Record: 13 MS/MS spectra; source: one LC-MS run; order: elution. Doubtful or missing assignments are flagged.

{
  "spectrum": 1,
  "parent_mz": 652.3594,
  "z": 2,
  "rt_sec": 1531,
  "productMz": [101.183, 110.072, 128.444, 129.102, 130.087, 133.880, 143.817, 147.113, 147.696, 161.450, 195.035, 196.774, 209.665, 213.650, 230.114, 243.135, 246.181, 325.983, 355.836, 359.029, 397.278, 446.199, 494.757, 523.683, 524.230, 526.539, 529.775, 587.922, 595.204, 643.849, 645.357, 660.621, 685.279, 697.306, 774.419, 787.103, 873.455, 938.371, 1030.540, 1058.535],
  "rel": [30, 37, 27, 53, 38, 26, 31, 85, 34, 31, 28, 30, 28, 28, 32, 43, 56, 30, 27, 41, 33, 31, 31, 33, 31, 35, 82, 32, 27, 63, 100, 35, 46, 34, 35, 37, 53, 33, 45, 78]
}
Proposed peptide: no peptide assigned
Measured neutral mass: 1302.704 Da

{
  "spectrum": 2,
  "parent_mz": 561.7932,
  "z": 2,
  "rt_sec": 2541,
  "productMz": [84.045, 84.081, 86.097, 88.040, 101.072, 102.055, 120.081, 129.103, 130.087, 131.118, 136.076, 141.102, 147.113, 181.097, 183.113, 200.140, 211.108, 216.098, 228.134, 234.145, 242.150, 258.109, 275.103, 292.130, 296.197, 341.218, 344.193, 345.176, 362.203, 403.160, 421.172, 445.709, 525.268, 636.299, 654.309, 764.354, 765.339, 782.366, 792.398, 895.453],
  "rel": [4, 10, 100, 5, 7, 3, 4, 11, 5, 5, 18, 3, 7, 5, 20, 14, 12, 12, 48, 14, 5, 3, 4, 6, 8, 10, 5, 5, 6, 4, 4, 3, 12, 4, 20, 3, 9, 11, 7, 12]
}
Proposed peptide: unassigned
Measured neutral mass: 1121.572 Da

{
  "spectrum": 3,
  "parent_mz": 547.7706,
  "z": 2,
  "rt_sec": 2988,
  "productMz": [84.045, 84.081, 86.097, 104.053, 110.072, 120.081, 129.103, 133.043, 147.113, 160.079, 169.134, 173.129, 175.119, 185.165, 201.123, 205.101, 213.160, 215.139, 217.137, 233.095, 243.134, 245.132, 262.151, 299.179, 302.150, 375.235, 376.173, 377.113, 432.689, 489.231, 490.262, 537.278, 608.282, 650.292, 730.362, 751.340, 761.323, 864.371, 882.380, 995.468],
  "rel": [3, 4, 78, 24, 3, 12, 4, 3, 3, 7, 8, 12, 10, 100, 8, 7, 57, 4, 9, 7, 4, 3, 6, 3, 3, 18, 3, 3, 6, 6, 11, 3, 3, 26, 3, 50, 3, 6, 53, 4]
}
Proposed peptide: none found
Measured neutral mass: 1093.527 Da

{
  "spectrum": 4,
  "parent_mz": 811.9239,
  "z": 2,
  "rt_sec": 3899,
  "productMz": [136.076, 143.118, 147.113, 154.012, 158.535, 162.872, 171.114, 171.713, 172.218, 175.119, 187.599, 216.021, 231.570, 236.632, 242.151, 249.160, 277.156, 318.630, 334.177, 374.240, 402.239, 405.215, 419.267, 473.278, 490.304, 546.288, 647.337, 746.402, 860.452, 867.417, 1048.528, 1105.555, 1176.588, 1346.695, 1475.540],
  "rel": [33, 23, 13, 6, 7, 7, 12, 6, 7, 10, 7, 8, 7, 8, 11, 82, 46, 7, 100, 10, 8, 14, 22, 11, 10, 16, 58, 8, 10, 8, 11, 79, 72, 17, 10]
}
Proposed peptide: no confident match
Measured neutral mass: 1621.833 Da

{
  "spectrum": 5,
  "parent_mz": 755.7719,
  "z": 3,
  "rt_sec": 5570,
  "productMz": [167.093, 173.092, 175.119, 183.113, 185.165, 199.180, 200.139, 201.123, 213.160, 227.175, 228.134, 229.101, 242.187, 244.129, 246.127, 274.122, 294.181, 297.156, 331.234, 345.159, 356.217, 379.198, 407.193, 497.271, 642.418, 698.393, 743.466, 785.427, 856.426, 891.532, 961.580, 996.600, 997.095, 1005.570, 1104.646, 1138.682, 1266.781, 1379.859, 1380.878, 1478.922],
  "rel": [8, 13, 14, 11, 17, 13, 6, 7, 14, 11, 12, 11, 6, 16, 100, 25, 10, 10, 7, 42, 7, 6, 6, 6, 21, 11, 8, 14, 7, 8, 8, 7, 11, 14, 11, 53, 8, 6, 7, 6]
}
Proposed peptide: no confident match
Measured neutral mass: 2264.294 Da

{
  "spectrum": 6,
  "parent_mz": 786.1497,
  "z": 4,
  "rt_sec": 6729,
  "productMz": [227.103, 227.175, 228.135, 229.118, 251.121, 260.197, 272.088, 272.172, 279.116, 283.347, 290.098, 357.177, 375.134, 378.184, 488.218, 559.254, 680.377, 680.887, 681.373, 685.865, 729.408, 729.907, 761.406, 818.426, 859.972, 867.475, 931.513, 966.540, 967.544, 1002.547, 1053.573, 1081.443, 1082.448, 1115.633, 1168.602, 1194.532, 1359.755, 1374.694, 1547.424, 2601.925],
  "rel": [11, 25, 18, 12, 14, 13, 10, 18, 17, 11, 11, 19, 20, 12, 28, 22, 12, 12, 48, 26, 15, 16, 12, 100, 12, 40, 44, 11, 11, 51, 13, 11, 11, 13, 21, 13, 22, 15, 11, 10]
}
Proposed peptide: none found
Measured neutral mass: 3140.570 Da

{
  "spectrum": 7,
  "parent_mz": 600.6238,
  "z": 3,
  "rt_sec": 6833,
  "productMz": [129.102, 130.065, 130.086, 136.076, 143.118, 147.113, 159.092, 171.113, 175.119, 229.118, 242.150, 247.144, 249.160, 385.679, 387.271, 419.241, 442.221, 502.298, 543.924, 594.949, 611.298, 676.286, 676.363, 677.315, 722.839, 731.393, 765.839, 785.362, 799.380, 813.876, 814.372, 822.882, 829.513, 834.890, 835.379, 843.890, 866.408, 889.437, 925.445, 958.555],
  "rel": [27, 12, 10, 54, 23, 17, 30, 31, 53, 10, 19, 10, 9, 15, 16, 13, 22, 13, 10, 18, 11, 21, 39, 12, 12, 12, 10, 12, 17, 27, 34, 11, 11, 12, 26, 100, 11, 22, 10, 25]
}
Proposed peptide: none found
Measured neutral mass: 1798.850 Da

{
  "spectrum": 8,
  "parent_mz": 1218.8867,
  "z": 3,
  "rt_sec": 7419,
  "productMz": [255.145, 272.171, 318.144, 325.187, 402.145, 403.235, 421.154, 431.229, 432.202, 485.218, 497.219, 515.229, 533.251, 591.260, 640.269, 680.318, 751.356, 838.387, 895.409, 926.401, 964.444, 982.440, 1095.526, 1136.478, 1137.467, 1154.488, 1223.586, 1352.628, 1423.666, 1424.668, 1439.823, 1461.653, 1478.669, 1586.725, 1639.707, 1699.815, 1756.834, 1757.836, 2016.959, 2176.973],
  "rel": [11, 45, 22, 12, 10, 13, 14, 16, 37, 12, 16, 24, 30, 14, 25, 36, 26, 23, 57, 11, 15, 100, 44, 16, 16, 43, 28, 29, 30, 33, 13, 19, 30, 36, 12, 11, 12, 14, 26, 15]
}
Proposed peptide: unidentified
Measured neutral mass: 3653.638 Da

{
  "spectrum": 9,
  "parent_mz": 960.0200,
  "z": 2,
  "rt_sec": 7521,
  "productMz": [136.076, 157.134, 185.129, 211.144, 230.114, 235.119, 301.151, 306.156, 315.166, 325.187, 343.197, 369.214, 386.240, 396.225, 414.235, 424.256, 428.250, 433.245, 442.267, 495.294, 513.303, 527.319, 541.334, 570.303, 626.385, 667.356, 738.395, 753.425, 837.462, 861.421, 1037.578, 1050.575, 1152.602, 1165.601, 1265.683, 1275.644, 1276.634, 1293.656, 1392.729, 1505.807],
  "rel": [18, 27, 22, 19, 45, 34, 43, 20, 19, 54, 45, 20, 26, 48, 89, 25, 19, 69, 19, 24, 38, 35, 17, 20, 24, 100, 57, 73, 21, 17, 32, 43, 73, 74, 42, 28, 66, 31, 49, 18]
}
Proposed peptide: no peptide assigned
Measured neutral mass: 1918.025 Da

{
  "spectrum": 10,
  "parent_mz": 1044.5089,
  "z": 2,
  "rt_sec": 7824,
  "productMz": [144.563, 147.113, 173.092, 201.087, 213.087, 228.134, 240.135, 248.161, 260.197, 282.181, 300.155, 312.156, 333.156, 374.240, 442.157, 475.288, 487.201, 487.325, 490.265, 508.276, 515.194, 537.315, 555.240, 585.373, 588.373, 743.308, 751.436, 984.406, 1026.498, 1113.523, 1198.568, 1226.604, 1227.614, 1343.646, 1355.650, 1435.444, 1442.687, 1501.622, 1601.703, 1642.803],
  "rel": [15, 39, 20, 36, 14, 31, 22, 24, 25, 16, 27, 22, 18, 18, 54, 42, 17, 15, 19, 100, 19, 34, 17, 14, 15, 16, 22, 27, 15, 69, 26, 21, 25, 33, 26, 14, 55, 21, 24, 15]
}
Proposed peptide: unassigned
Measured neutral mass: 2087.003 Da

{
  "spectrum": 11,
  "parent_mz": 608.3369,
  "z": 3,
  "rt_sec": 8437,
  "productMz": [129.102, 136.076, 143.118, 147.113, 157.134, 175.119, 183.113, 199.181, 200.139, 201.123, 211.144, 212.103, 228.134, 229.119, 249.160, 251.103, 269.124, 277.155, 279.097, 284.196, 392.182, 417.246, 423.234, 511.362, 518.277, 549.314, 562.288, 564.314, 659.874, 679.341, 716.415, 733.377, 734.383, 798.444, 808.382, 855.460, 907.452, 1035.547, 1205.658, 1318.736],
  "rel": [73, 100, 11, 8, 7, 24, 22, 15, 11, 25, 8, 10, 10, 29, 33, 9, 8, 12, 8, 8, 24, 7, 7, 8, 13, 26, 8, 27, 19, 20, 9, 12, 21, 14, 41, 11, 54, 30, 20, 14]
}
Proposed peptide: no peptide assigned
Measured neutral mass: 1821.989 Da

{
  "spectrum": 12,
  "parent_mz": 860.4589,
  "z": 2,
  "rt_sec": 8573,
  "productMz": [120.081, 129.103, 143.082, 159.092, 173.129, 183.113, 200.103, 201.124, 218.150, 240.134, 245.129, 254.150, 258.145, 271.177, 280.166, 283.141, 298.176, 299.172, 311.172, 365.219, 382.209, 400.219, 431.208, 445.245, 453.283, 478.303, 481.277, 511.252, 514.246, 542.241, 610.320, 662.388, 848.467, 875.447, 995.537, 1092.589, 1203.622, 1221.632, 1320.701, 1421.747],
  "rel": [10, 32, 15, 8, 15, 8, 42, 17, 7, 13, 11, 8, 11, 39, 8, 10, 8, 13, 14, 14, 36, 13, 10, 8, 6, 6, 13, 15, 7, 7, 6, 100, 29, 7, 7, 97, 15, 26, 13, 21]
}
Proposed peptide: unassigned
Measured neutral mass: 1718.903 Da

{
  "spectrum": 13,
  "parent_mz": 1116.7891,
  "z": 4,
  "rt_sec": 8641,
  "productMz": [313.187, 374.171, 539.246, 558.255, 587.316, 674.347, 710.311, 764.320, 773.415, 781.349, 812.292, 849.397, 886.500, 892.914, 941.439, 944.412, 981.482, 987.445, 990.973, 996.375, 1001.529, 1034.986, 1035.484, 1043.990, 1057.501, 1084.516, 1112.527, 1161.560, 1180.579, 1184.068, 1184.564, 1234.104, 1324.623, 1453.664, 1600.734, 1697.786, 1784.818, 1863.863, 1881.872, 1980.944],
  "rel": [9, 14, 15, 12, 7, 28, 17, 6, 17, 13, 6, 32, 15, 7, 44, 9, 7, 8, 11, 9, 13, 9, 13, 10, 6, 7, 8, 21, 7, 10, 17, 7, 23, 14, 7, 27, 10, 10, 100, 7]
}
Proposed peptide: unknown
Measured neutral mass: 4463.127 Da

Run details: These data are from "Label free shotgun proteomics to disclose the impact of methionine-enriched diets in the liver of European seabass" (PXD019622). The sample originates from Dicentrarchus labrax. The sample: material: liver; time: 85 days of feeding. The peptides come from proteins digested with trypsin. Mass spectrometer: Q Exactive.